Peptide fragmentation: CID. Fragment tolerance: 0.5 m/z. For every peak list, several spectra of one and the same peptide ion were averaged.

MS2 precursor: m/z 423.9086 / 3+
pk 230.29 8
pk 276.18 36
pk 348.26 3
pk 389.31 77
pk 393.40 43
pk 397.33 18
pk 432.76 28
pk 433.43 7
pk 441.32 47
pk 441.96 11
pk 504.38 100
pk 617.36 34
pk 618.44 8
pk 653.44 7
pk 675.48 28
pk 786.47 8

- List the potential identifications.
  [+229.1629]-THQGLDLTR, probability 99%

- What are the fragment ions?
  {"504.38": "y4", "389.31": "y3", "441.32": "b6^2", "276.18": "y2", "617.36": "y5", "618.44": "y5 13C", "653.44": "b4"}

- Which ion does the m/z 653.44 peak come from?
  Assignment for m/z 653.44: b4, i.e. the first 4 residues (THQG), charge 1+.

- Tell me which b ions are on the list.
  b4 and b6.

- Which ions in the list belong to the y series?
  y2, y3, y4 and y5.